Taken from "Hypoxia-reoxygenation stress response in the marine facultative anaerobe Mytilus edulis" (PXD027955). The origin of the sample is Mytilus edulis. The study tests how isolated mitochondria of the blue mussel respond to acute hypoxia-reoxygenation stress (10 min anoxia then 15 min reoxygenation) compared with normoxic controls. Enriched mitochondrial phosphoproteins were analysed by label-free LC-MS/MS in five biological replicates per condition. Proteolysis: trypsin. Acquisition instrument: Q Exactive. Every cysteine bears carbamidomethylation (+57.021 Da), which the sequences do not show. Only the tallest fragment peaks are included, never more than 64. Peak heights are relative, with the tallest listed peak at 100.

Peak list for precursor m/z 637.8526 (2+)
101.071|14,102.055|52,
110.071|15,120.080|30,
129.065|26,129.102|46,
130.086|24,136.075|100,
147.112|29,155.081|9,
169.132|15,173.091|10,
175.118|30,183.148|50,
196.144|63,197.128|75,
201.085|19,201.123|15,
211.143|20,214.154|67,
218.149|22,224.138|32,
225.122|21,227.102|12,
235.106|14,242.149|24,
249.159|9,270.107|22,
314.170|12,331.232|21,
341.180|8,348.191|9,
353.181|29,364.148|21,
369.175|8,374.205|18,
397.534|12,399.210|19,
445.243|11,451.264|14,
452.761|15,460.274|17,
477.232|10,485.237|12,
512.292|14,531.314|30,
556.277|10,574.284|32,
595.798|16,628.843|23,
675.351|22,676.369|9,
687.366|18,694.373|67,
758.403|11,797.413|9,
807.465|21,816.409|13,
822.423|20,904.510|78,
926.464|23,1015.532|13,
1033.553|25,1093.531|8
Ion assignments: 101.071 (a1); 102.055 (imm E); 129.102 (y1-18); 130.086 (y1-17); 136.075 (imm Y); 147.112 (y1); 173.091 (internal AE-28); 183.148 (internal PI-28); 201.085 (internal AE); 201.123 (y2-17); 211.143 (internal PI); 214.154 (a2); 218.149 (y2); 224.138 (b2-18); 225.122 (b2-17); 227.102 (internal EP); 235.106 (internal YA); 242.149 (b2); 314.170 (internal AEL); 331.232 (y3); 348.191 (internal IYA); 353.181 (b3-18); 364.148 (internal YAE); 374.205 (internal PIY); 445.243 (internal PIYA); 452.761 (y8^2); 460.274 (y4); 477.232 (internal IYAE); 531.314 (y5); 574.284 (internal PIYAE); 628.843 (precursor-18^2); 676.369 (y6-18); 687.366 (internal PIYAEL); 694.373 (y6); 797.413 (b7-18); 807.465 (y7); 904.510 (y8); 926.464 (b8-18); 1015.532 (y9-18); 1033.553 (y9)
Proposed peptides:
  QIEPIYAELAK (99%)
Modified residues: none
Molecular formula: C59H95N13O18
Mass error: -0.9 ppm
Source protein: Protein disulfide-isomerase (MEDL_18638, A0A8S3RB33)
Location: 534-544
Measured neutral mass: 1273.691 Da